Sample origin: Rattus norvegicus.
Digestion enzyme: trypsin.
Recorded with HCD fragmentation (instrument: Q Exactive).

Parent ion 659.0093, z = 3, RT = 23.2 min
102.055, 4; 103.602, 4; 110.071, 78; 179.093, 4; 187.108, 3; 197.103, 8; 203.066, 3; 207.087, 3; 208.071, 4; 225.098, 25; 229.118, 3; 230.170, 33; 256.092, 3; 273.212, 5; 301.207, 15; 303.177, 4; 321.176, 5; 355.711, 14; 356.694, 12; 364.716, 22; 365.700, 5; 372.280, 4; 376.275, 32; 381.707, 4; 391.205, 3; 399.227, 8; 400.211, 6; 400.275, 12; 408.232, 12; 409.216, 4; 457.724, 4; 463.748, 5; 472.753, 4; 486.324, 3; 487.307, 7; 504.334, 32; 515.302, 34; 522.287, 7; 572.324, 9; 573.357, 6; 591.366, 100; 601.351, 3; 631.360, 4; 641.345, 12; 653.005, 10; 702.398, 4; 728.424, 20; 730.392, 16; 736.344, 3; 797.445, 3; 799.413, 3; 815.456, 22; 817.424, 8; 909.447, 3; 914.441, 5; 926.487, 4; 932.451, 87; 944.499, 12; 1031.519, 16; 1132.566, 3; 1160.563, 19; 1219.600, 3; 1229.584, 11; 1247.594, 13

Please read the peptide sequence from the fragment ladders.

The neutral mass of the precursor (m/z 659.0093, 3+) is 1974.006 Da.

The y ions, taken from the C-terminus, build up from water plus a proton (19.018):
y1 376.275: +357.257 = K(+229.16)
y2 504.334: +128.059 = Q
y3 591.366: +87.032 = S
y4 728.424: +137.058 = H
y5 815.456: +87.032 = S
y6 944.499: +129.043 = E
MH+ - last y ion: 1030.51 = an open gap

b series, read from the N-terminus, beginning at a proton (1.007):
b1 301.207: +300.200 = A with the terminal +229.16
b2 400.275: +99.068 = V
b3 515.302: +115.027 = D
b4 572.324: +57.022 = G
b6 730.392: +158.068 = a gap consistent with A + S, or G + T
b7 817.424: +87.032 = S
b8 932.451: +115.027 = D
b9 1031.519: +99.068 = V
b10 1160.563: +129.044 = E
b11 1247.594: +87.031 = S

Putting the steps together: [TMT6plex]-AVDG<gap 158.068>SDVESHSQK[TMT6plex]. This is not a full sequence.

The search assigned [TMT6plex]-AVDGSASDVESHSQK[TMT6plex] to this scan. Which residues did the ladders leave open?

158.068 Da is SA, whose residues add up to 158.069.
Its calculated mass is 1974.006 Da, and the precursor gives 1974.006.

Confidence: 99%
Ions assigned:
591.366	y3
932.451	b8
110.071	immonium H
515.302	b3
230.170	intact tag
504.334	y2
376.275	y1
225.098	internal-SH
815.456	y5
364.716	y4^2+
728.424	y4
1160.563	b10
1031.519	b9
730.392	b6
301.207	b1
355.711	y4-H2O^2+
1247.594	b11
641.345	b5-H2O
944.499	y6
408.232	y5^2+
400.275	b2
1229.584	b11-H2O
653.005	precursor-H2O^3+
572.324	b4
197.103	internal-SH-CO
399.227	y5-H2O^2+
817.424	b7
487.307	a3
522.287	y7^2+
573.357	y3-H2O
273.212	a1
463.748	y6-H2O^2+
914.441	b8-H2O
702.398	a6
472.753	y6^2+
102.055	immonium E
926.487	y6-H2O
372.280	a2
797.445	y5-H2O
229.118	internal-VE
486.324	y2-H2O
1132.566	a10
1219.600	a11
207.087	internal-SH-H2O
799.413	b7-H2O
203.066	internal-SD
736.344	b13^2+